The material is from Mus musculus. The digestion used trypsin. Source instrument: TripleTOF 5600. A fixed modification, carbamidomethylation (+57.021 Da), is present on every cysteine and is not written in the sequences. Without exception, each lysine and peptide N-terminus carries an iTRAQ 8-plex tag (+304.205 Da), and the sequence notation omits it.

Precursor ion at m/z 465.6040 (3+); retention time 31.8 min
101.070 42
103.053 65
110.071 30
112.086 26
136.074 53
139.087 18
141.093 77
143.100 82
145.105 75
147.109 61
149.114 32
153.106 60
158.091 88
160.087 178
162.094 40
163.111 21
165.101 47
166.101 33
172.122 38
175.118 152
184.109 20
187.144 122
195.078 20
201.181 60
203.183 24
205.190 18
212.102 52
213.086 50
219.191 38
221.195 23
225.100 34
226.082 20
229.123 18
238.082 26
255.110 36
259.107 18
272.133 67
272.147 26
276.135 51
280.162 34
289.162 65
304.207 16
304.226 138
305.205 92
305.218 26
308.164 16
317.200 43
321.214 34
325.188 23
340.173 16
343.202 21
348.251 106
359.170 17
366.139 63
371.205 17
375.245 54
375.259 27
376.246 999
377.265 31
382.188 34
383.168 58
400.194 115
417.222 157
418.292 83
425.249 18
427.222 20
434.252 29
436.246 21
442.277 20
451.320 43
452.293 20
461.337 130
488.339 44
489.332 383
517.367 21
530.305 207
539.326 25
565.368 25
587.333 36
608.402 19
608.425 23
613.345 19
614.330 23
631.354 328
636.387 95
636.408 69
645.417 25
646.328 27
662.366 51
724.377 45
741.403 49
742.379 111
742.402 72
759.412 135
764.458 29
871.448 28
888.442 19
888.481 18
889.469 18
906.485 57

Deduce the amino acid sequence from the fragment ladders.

The precursor has m/z 465.6040 and charge 3+, which gives a neutral mass of 1393.790 Da.

We read the y series from the C-terminus, starting from water plus a proton (19.018):
y1 175.118: +156.100 = R
y2 289.162: +114.044 = N
y3 417.222: +128.060 = Q
y4 530.305: +113.083 = L/I
y5 631.354: +101.049 = T
y6 759.412: +128.058 = Q
y7 906.485: +147.073 = F
Gap from the last y ion to MH+: 488.31 = tentatively A + L/I, after taking off the terminal +304.21, order unknown

Start at 1.007 (a proton) and follow the b series from the N-terminus:
b1 376.246: +375.239 = A with the terminal +304.21
b2 489.332: +113.086 = L/I
b3 636.408: +147.076 = F
b4 764.458: +128.050 = Q

For the matched peptide, AIFQTIQNR, the calculated mass is 1393.798 Da. Note that the steps do not separate L from I.

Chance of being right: 99%
Annotated peaks: 376.246: b1 | 489.332: b2 | 631.354: y5 | 530.305: y4 | 417.222: y3 | 175.118: y1 | 759.412: y6 | 461.337: a2 | 400.194: y3-NH3 | 742.379: y6-NH3 | 348.251: a1 | 158.091: y1-NH3 | 636.408: b3 | 272.133: y2-NH3 | 289.162: y2 | 906.485: y7 | 276.135: int FQ | 741.403: y6-H2O | 101.070: immonium Q | 764.458: b4 | 112.086: immonium R-NH3 | 614.330: y5-NH3 | 608.402: a3 | 613.345: y5-H2O | 889.469: y7-NH3 | 888.481: y7-H2O | 371.205: y6-H2O^2